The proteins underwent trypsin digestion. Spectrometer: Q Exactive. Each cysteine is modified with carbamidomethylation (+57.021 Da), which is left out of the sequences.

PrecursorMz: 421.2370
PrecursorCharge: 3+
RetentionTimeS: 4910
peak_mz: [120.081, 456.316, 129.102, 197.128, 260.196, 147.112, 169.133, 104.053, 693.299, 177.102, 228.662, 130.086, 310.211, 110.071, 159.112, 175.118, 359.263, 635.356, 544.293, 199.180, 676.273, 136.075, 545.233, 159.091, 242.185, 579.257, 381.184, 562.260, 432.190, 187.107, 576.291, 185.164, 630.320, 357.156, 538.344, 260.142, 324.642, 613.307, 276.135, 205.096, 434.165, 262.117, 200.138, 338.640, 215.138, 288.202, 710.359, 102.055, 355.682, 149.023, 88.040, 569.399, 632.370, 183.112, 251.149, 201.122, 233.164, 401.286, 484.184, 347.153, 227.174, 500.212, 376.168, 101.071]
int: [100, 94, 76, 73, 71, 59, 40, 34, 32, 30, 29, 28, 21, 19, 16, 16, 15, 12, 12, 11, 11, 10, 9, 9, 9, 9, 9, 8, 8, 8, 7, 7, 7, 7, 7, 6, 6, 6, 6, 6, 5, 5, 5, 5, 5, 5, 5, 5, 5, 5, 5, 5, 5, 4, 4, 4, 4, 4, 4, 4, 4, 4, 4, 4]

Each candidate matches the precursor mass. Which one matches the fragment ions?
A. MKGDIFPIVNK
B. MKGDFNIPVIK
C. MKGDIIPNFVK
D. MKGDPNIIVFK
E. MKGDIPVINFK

B

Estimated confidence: 99%
Annotated peaks: 120.081 immonium F, 456.316 y4, 129.102 y1-H2O, 197.128 int(PV), 260.196 y2, 147.112 y1, 169.133 int(PV-CO), 104.053 immonium M, 693.299 b6, 228.662 y4^2+, 130.086 y1-NH3, 310.211 int(IPV), 359.263 y3, 676.273 b6-NH3, 242.185 y2-H2O, 579.257 b5, 432.190 b4, 260.142 b2, 434.165 int(GDFN), 262.117 int(FN), 338.640 b6-NH3^2+, 88.040 immonium D, 569.399 y5, 347.153 b6^2+